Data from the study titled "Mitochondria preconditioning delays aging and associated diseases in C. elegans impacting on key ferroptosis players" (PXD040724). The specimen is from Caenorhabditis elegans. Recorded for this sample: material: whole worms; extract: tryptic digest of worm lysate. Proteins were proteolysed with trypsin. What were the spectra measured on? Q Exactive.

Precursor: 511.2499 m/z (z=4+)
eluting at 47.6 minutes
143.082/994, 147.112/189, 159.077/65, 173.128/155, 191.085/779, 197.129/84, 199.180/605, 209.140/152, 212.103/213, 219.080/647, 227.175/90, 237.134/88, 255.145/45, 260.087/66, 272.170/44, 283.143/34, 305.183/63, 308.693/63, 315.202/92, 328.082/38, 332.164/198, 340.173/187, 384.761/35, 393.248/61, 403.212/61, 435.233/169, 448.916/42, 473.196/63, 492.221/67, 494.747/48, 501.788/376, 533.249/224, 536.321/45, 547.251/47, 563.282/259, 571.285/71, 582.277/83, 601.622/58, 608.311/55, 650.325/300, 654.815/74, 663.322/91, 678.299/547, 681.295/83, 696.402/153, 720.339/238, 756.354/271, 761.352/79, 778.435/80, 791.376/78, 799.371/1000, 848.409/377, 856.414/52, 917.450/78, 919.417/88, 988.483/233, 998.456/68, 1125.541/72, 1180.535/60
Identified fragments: y1 147.112 | y3 305.183 | y5 582.277 | y6^2 340.173 | y9 988.483 | y9^2 494.747 | y13^2 720.339 | y15^2 799.371 | y15^3 533.249 | b2 219.080 | b3 332.164 | b9 917.450 | b11 1125.541 | b11^2 563.282 | a2 191.085 | internal SA 159.077 | internal LI-CO 199.180 | internal PN 212.103 | internal LI 227.175
Top hit: SMLISADQAHATHPNYSAK
P(correct): 99%
Molecular formula: C87H136N26O29S
Monoisotopic mass: 2040.9687 Da
Mass error: +0.9 ppm
Explained intensity: 49%
Protein match: Aspartyl aminopeptidase (dnpp-1, Q19087)
Protein positions: 337-355